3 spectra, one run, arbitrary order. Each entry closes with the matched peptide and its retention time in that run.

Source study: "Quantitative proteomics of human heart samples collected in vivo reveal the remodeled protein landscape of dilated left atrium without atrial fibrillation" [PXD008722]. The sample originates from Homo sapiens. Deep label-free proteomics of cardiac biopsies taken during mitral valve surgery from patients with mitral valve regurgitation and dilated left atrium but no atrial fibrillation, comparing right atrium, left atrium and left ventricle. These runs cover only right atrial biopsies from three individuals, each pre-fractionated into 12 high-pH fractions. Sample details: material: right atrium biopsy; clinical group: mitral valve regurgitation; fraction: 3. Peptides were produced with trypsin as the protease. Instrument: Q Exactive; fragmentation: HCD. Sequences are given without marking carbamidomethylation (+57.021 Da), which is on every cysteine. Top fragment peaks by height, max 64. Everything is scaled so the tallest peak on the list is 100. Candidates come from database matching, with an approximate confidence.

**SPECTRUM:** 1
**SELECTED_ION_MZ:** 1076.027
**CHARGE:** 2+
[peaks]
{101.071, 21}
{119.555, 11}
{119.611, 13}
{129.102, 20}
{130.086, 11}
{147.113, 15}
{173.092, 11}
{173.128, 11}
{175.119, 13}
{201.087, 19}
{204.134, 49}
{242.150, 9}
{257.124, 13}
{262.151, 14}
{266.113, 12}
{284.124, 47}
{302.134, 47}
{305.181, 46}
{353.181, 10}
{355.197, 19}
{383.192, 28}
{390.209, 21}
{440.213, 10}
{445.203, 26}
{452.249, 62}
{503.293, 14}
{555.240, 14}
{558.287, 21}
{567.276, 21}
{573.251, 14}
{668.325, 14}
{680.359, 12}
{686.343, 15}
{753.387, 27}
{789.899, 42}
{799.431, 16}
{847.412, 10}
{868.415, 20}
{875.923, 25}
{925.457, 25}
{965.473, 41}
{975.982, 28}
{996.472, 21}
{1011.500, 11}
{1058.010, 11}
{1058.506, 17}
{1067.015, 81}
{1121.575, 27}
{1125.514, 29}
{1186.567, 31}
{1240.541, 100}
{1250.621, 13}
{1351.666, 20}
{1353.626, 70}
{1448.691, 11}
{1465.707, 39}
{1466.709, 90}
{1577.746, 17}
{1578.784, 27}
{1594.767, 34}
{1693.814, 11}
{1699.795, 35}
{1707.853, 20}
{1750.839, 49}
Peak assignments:
| m/z | ion |
|---|---|
| 147.113 | y(1) +K |
| 204.134 | y(2) +G |
| 305.181 | y(3) +T |
| 452.249 | y(4) +F |
| 567.276 | y(5) +D |
| 680.359 | y(6) +L |
| 868.415 | y(8) +GM |
| 965.473 | y(9) +P |
| 1121.575 | y(10) +R |
| 1250.621 | y(11) +E |
| 1351.666 | y(12) +T |
| 1465.707 | y(13) +N |
| 1578.784 | y(14) +I |
| 789.899 | y(14)^2 |
| 1693.814 | y(15) +D |
| 847.412 | y(15)^2 |
| 1750.839 | y(16) +G |
| 875.923 | y(16)^2 |
| 925.457 | y(17)^2 +V |
| 975.982 | y(18)^2 +T |
| 1011.500 | y(19)^2 +A |
| 201.087 | b(2) +Q[Deamidated]A |
| 302.134 | b(3) +T |
| 573.251 | b(6) +VGD |
| 1186.567 | b(11) |
| 1699.795 | b(16) |
| 129.102 | y(1)-H2O |
| 130.086 | y(1)-NH3 |
| 1448.691 | y(13)-NH3 |
| 284.124 | b(3)-H2O |
| 383.192 | b(4)-H2O |
| 440.213 | b(5)-H2O |
| 555.240 | b(6)-H2O |
| 668.325 | b(7)-H2O |
| 173.092 | a(2) |
| 1067.015 | p-H2O^2 |
Best hit: Q[Deamidated]ATVGDINTERPGMLDFTGK
Confidence: 99%
Also possible: none close
RT: 45.9 min

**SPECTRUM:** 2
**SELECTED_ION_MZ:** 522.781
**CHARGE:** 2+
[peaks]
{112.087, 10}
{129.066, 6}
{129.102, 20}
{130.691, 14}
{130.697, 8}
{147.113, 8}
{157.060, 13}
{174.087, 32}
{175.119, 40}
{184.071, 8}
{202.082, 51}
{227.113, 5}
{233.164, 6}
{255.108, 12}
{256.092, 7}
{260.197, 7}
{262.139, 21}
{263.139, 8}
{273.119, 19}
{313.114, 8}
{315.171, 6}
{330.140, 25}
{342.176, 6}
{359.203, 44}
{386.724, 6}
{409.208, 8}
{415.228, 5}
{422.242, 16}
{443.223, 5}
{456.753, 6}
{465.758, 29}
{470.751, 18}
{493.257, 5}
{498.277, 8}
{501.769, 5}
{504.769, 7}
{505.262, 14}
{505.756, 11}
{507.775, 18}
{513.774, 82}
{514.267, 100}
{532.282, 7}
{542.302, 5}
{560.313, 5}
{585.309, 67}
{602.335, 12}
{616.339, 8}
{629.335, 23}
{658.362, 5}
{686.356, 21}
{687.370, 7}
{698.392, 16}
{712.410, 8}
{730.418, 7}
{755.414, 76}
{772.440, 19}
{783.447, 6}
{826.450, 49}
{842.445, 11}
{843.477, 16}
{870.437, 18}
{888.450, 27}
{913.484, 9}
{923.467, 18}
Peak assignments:
| m/z | ion |
|---|---|
| 175.119 | y(1) +R |
| 359.203 | y(3) +PS |
| 602.335 | y(5) +SR |
| 772.440 | y(7) +GI |
| 386.724 | y(7)^2 |
| 843.477 | y(8) +A |
| 422.242 | y(8)^2 |
| 465.758 | y(9)^2 +S |
| 202.082 | b(2) +NS |
| 273.119 | b(3) +A |
| 330.140 | b(4) +G |
| 443.223 | b(5) +I |
| 686.356 | b(7) +SR |
| 870.437 | b(9) +PS |
| 342.176 | y(3)-NH3 |
| 498.277 | y(4)-NH3 |
| 585.309 | y(5)-NH3 |
| 698.392 | y(6)-NH3 |
| 755.414 | y(7)-NH3 |
| 826.450 | y(8)-NH3 |
| 913.484 | y(9)-NH3 |
| 456.753 | y(9)-H2O^2 |
| 184.071 | b(2)-H2O |
| 255.108 | b(3)-H2O |
| 256.092 | b(3)-NH3 |
| 313.114 | b(4)-NH3 |
| 174.087 | a(2) |
| 415.228 | a(5) |
| 658.362 | a(7) |
| 842.445 | a(9) |
| 513.774 | p-H2O^2 |
| 514.267 | p-NH3^2 |
| 129.066 | int. AG |
| 112.087 | Imm-R-NH3 |
Best hit: NSAGISRPSR
Confidence: 99%
Also possible: none close
RT: 11.3 min

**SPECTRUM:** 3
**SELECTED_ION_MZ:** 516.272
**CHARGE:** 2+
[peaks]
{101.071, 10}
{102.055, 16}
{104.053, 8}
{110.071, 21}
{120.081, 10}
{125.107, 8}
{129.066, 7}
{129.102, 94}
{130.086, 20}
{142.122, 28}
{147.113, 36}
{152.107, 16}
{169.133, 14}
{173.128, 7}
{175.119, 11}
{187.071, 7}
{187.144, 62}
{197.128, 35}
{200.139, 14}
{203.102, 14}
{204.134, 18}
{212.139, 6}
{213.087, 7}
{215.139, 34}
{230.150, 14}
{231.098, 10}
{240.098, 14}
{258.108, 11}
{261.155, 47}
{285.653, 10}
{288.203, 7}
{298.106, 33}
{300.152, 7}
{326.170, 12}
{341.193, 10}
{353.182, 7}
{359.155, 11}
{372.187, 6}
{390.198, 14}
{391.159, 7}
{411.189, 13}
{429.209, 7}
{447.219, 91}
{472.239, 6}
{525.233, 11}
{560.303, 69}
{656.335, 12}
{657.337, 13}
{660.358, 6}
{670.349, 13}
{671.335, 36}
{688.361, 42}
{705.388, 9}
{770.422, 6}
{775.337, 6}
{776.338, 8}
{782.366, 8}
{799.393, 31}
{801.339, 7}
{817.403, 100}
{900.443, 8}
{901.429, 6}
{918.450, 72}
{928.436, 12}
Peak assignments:
| m/z | ion |
|---|---|
| 147.113 | y(1) +K |
| 204.134 | y(2) +G |
| 261.155 | y(3) +G |
| 390.198 | y(4) +E |
| 447.219 | y(5) +G |
| 560.303 | y(6) +L |
| 688.361 | y(7) +Q |
| 817.403 | y(8) +E |
| 918.450 | y(9) +T |
| 215.139 | b(2) +LT |
| 472.239 | b(4) +EQ |
| 129.102 | y(1)-H2O |
| 130.086 | y(1)-NH3 |
| 372.187 | y(4)-H2O |
| 429.209 | y(5)-H2O |
| 670.349 | y(7)-H2O |
| 671.335 | y(7)-NH3 |
| 799.393 | y(8)-H2O |
| 900.443 | y(9)-H2O |
| 901.429 | y(9)-NH3 |
| 197.128 | b(2)-H2O |
| 326.170 | b(3)-H2O |
| 187.144 | a(2) |
| 187.071 | int. GE |
| 203.102 | int. TE-CO |
| 213.087 | int. TE-H2O |
| 231.098 | int. TE |
| 240.098 | int. EQ-H2O |
| 258.108 | int. EQ |
| 300.152 | int. LGE |
| 359.155 | int. TEQ |
| 101.071 | Imm-Q |
| 102.055 | Imm-E |
Best hit: LTEQLGEGGK
Confidence: 99%
Also possible: none close
RT: 16.2 min